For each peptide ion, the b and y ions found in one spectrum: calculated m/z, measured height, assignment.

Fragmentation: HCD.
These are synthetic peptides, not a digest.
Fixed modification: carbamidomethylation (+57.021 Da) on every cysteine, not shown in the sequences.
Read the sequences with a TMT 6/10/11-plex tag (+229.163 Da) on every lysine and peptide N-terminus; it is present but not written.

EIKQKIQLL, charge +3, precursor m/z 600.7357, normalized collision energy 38
132.102 = 167 [y1]
245.186 = 167 [y2]
359.213 = 1000 [b1]
415.281 = 500 [b3²⁺]
472.297 = 333 [b2]
479.310 = 500 [b4²⁺]
657.939 = 500 [b5²⁺]
664.955 = 500 [y7²⁺]
714.481 = 333 [b6²⁺]
721.497 = 500 [y8²⁺]
778.511 = 333 [b7²⁺]

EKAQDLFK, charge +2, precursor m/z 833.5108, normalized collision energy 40
359.213 = 200 [b1]
376.276 = 460 [y1]
458.287 = 20 [b4²⁺]
515.800 = 300 [b5²⁺]
523.344 = 280 [y2]
572.342 = 50 [b6²⁺]
636.428 = 530 [y3]
645.877 = 20 [b7²⁺]
654.408 = 140 [y7²⁺]
716.471 = 320 [b2]
751.455 = 130 [y4]
787.508 = 190 [b3]
879.514 = 100 [y5]
915.566 = 160 [b4]
950.551 = 170 [y6]
1030.593 = 1000 [b5]
1143.677 = 200 [b6]
1290.746 = 130 [b7]
1307.809 = 50 [y7]

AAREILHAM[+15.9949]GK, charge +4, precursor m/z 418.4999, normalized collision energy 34
264.676 = 30 [b3²⁺]
290.670 = 50 [y3²⁺]
301.207 = 30 [b1]
326.189 = 30 [y4²⁺]
329.198 = 60 [b4²⁺]
340.877 = 410 [b7³⁺]
364.556 = 110 [b8³⁺]
372.244 = 60 [b2]
376.276 = 120 [y1]
385.740 = 150 [b5²⁺]
394.718 = 30 [y5²⁺]
413.567 = 50 [b9³⁺]
433.297 = 710 [y2]
442.282 = 1000 [b6²⁺]
451.260 = 20 [y6²⁺]
507.802 = 10 [y7²⁺]
510.811 = 880 [b7²⁺]
546.330 = 130 [b8²⁺]
572.323 = 20 [y8²⁺]
580.333 = 80 [y3]
651.370 = 30 [y4]
657.388 = 10 [b4]
770.472 = 10 [b5]
883.556 = 50 [b6]

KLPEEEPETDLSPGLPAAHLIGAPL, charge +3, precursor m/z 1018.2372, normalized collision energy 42
229.155 = 520 [y2]
294.218 = 160 [b1²⁺]
300.192 = 20 [y3]
350.760 = 240 [b2²⁺]
399.286 = 30 [b3²⁺]
463.807 = 360 [b4²⁺]
528.329 = 510 [b5²⁺]
587.428 = 600 [b1]
592.850 = 670 [b6²⁺]
641.376 = 200 [b7²⁺]
700.512 = 390 [b2]
705.898 = 280 [b8²⁺]
720.440 = 10 [y7]
756.422 = 100 [b9²⁺]
813.935 = 1000 [b10²⁺]
870.477 = 210 [b11²⁺]
913.993 = 210 [b12²⁺]
926.608 = 80 [b4]
991.030 = 70 [b14²⁺]
1047.572 = 30 [b15²⁺]
1055.650 = 130 [b5]
1184.693 = 250 [b6]
1226.726 = 10 [y13]
1410.788 = 20 [b8]
1626.863 = 20 [b10]

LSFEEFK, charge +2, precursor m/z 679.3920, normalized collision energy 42
343.254 = 1000 [b1]
376.276 = 800 [y1]
430.286 = 660 [b2]
523.344 = 510 [y2]
577.355 = 230 [b3]
652.387 = 240 [y3]
706.397 = 410 [b4]
781.429 = 140 [y4]
835.440 = 320 [b5]
928.498 = 100 [y5]
982.508 = 60 [b6]
1015.530 = 200 [y6]

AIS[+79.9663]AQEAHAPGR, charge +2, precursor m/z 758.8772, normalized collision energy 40
175.119 = 1000 [y1]
301.207 = 750 [b1]
329.193 = 500 [y3]
400.230 = 280 [y4]
414.291 = 280 [b2]
537.289 = 100 [y5]
608.326 = 370 [y6]
737.369 = 120 [y7]
865.427 = 90 [y8]
936.465 = 180 [y9]
980.465 = 80 [b7]

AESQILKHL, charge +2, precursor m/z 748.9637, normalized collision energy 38
269.161 = 320 [y2]
301.207 = 320 [b1]
430.250 = 320 [b2]
517.282 = 110 [b3]
614.887 = 1000 [b7²⁺]
626.419 = 370 [y3]
645.341 = 490 [b4]
683.416 = 700 [b8²⁺]
739.503 = 240 [y4]
758.425 = 510 [b5]
852.587 = 110 [y5]
871.509 = 360 [b6]
1067.677 = 150 [y7]
1196.720 = 100 [y8]
1228.767 = 80 [b7]

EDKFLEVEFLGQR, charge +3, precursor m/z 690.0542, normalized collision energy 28
175.119 = 400 [y1]
303.178 = 30 [y2]
359.213 = 130 [b1]
360.199 = 90 [y3]
416.252 = 170 [b3²⁺]
473.283 = 90 [y4]
474.240 = 490 [b2]
489.787 = 300 [b4²⁺]
546.329 = 300 [b5²⁺]
610.850 = 740 [b6²⁺]
620.352 = 350 [y5]
660.384 = 370 [b7²⁺]
724.906 = 1000 [b8²⁺]
749.394 = 220 [y6]
797.961 = 470 [y11²⁺]
798.440 = 910 [b9²⁺]
848.462 = 290 [y7]
854.982 = 140 [b10²⁺]
855.475 = 280 [y12²⁺]
883.492 = 110 [b11²⁺]
947.522 = 220 [b12²⁺]
977.505 = 250 [y8]
1090.589 = 160 [y9]
1220.693 = 50 [b6]
1237.658 = 110 [y10]
1448.804 = 30 [b8]

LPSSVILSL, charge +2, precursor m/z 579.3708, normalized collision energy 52
132.102 = 160 [y1]
219.134 = 150 [y2]
343.254 = 1000 [b1]
440.307 = 40 [b2]
527.339 = 170 [b3]
614.371 = 700 [b4]
713.440 = 160 [b5]

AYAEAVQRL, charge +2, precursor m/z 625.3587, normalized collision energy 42
132.102 = 50 [y1]
288.203 = 100 [y2]
301.207 = 530 [b1]
416.262 = 70 [y3]
464.271 = 350 [b2]
515.330 = 50 [y4]
535.308 = 340 [b3]
559.811 = 60 [b8²⁺]
586.367 = 280 [y5]
664.350 = 990 [b4]
715.410 = 70 [y6]
735.387 = 1000 [b5]
786.447 = 110 [y7]
834.456 = 250 [b6]
949.510 = 140 [y8]
962.514 = 100 [b7]

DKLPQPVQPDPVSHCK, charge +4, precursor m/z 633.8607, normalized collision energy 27
337.186 = 130 [y3²⁺]
345.197 = 20 [b1]
351.731 = 20 [b2²⁺]
376.276 = 60 [y1]
380.702 = 230 [y4²⁺]
408.273 = 90 [b3²⁺]
430.237 = 20 [y5²⁺]
456.800 = 20 [b4²⁺]
478.763 = 1000 [y6²⁺]
498.264 = 10 [y11³⁺]
520.829 = 290 [b5²⁺]
536.306 = 180 [y2]
569.355 = 20 [b6²⁺]
573.301 = 20 [y13³⁺]
584.803 = 90 [y8²⁺]
618.889 = 180 [b7²⁺]
648.832 = 10 [y9²⁺]
666.379 = 20 [b14³⁺]
673.365 = 80 [y3]
682.919 = 390 [b8²⁺]
719.722 = 20 [b15³⁺]
730.082 = 10 [y15³⁺]
746.893 = 100 [y11²⁺]
760.397 = 140 [y4]
788.959 = 900 [b10²⁺]
815.539 = 30 [b3]
837.485 = 10 [b11²⁺]
859.466 = 40 [y5]
887.019 = 70 [b12²⁺]
930.535 = 30 [b13²⁺]
956.518 = 40 [y6]
1040.651 = 50 [b5]
1168.598 = 30 [y8]
1236.772 = 10 [b7]
1364.830 = 10 [b8]

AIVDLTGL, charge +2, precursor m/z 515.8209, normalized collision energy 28
132.102 = 200 [y1]
189.123 = 520 [y2]
290.171 = 140 [y3]
301.207 = 80 [b1]
513.360 = 160 [b3]
628.387 = 1000 [b4]
741.471 = 600 [b5]
842.518 = 420 [b6]
899.540 = 130 [b7]